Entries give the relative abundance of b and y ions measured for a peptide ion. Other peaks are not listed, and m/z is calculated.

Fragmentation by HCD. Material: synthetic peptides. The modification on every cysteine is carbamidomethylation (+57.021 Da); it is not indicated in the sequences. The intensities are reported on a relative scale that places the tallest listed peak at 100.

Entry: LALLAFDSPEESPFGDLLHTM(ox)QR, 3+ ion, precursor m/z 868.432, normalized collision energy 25
185.128 33 [b2]
298.213 88 [b3]
411.297 26 [b4]
482.334 30 [b5]
551.261 4 [y4]
629.402 11 [b6]
665.832 10 [y11^2]
688.320 8 [y5]
709.348 5 [y12^2]
744.429 9 [b7]
773.870 5 [y13^2]
801.404 10 [y6]
831.461 9 [b8]
838.391 6 [y14^2]
886.917 72 [y15^2]
914.488 7 [y7]
930.433 62 [y16^2]
987.947 61 [y17^2]
1029.515 11 [y8]
1061.481 97 [y18^2]
1097.000 100 [y19^2]
1153.542 27 [y20^2]
1210.084 5 [y21^2]
1330.657 5 [y11]

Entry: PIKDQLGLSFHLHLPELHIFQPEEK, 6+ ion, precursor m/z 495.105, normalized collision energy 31
147.113 33 [y1]
211.144 16 [b2]
251.629 39 [y4^2]
276.155 34 [y2]
348.208 6 [b6^2]
405.198 14 [y3]
412.896 6 [b11^3]
454.266 9 [b4]
456.238 9 [y11^3]
496.277 34 [b13^3]
502.251 100 [y4]
514.264 6 [y8^2]
533.972 7 [b14^3]
570.806 5 [y9^2]
582.325 7 [b5]
609.337 64 [b16^3]
618.840 31 [b11^2]
647.031 24 [b17^3]
683.854 19 [y11^2]
692.718 25 [b18^3]
730.413 15 [b19^3]
743.912 25 [b13^2]
752.430 16 [b7]
777.378 18 [y6]
800.454 22 [b14^2]
808.925 8 [y13^2]
865.467 19 [y14^2]
890.462 11 [y7]
913.502 30 [b16^2]
970.044 33 [b17^2]

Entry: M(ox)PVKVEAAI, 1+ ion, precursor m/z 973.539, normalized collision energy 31
245.095 49 [b2]
344.164 100 [b3]
472.259 46 [b4]
571.327 79 [b5]
630.382 53 [y6]
700.370 47 [b6]
729.451 10 [y7]
771.407 40 [b7]
826.503 8 [y8]
842.444 43 [b8]

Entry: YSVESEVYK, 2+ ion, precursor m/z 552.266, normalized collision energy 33
147.113 31 [y1]
251.103 82 [b2]
310.176 58 [y2]
350.171 3 [b3]
409.245 20 [y3]
479.214 6 [b4]
538.287 11 [y4]
625.319 60 [y5]
754.362 91 [y6]
853.430 100 [y7]
940.462 95 [y8]

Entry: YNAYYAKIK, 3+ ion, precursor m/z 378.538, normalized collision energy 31
147.113 39 [y1]
230.168 3 [y4^2]
260.197 38 [y2]
278.114 28 [b2]
311.700 17 [y5^2]
349.151 32 [b3]
388.292 30 [y3]
393.231 13 [y6^2]
428.750 6 [y7^2]
459.329 68 [y4]
485.771 2 [y8^2]
512.214 3 [b4]
622.392 100 [y5]
785.456 37 [y6]
856.493 5 [y7]

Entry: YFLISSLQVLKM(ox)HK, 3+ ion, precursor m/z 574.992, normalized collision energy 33
147.113 22 [y1]
284.172 8 [y2]
311.139 88 [b2]
424.223 18 [b3]
431.207 14 [y3]
450.260 6 [y7^2]
506.802 8 [y8^2]
550.318 17 [y9^2]
559.302 18 [y4]
593.834 85 [y10^2]
650.376 78 [y11^2]
672.386 23 [y5]
706.918 100 [y12^2]
771.455 35 [y6]
780.453 27 [y13^2]
899.513 14 [y7]
1012.597 8 [y8]
1099.629 6 [y9]
1186.661 19 [y10]
1299.745 2 [y11]

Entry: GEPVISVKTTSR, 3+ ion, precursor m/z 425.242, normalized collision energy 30
175.119 8 [y1]
187.071 40 [b2]
232.627 2 [y4^2]
262.151 3 [y2]
296.674 8 [y5^2]
346.208 6 [y6^2]
389.725 27 [y7^2]
446.267 83 [y8^2]
464.246 49 [y4]
495.801 43 [y9^2]
544.327 100 [y10^2]
592.341 39 [y5]
691.410 19 [y6]
778.442 65 [y7]
891.526 59 [y8]
990.594 12 [y9]

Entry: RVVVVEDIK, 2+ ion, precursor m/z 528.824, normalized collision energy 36
147.113 29 [y1]
256.177 1 [b2]
260.197 27 [y2]
277.195 1 [b5^2]
341.716 1 [b6^2]
355.245 2 [b3]
375.224 2 [y3]
454.314 10 [b4]
504.266 1 [y4]
553.382 10 [b5]
603.335 1 [y5]
682.425 11 [b6]
702.403 1 [y6]
797.452 100 [b7]
801.472 1 [y7]
900.540 1 [y8]
910.536 5 [b8]

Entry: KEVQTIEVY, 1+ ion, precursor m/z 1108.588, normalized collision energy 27
258.145 4 [b2]
357.213 7 [b3]
485.272 14 [b4]
586.320 20 [b5]
699.404 55 [b6]
828.446 63 [b7]
927.515 100 [b8]

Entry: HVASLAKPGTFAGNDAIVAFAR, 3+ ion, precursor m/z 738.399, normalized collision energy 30
175.119 12 [y1]
237.135 90 [b2]
290.166 16 [b6^2]
308.172 6 [b3]
395.204 4 [b4]
464.262 6 [y4]
508.288 6 [b5]
563.330 21 [y5]
579.325 12 [b6]
676.414 6 [y6]
707.420 6 [b7]
733.873 5 [b15^2]
747.451 21 [y7]
753.889 37 [y15^2]
817.936 18 [y16^2]
853.455 16 [y17^2]
862.478 13 [y8]
953.513 15 [y19^2]
976.521 15 [y9]
989.031 100 [y20^2]
1033.542 36 [y10]
1038.565 26 [y21^2]
1104.580 24 [y11]
1251.648 11 [y12]
1409.717 5 [y14]
1506.770 48 [y15]

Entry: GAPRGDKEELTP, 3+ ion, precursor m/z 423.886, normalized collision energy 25
116.071 100 [y1]
129.066 10 [b2]
217.118 6 [y2]
341.685 1 [b7^2]
382.220 2 [b4]
406.206 3 [b8^2]
470.728 10 [b9^2]
527.270 20 [b10^2]
554.268 5 [b6]
571.296 20 [y10^2]
577.794 31 [b11^2]
682.363 3 [b7]
811.406 3 [b8]
940.448 2 [b9]
1053.532 1 [b10]

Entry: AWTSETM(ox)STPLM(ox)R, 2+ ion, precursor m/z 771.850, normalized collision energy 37
175.119 31 [y1]
258.124 100 [b2]
322.154 4 [y2]
359.171 14 [b3]
532.291 61 [y4]
575.246 3 [b5]
633.339 18 [y5]
720.371 32 [y6]
867.406 11 [y7]
968.454 11 [y8]
1184.529 9 [y10]
1285.576 7 [y11]

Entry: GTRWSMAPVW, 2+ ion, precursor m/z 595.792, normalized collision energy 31
159.076 1 [b2]
205.097 62 [y1]
304.166 7 [y2]
315.178 4 [b3]
395.687 5 [b7^2]
401.218 27 [y3]
444.213 40 [b8^2]
472.255 4 [y4]
493.747 2 [b9^2]
501.257 1 [b4]
588.289 3 [b5]
719.329 16 [b6]
790.366 100 [b7]
887.419 4 [b8]
986.488 85 [b9]

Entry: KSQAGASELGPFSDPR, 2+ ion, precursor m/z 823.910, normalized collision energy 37
175.119 13 [y1]
216.134 2 [b2]
272.172 100 [y2]
543.289 2 [b6]
718.352 1 [y6]
759.363 2 [b8]
775.373 3 [y7]
872.447 2 [b9]
888.457 3 [y8]
929.469 1 [b10]
1017.500 1 [y9]
1104.532 3 [y10]
1175.569 1 [y11]
1232.591 5 [y12]
1303.628 4 [y13]
1375.649 2 [b14]
1518.718 2 [y15]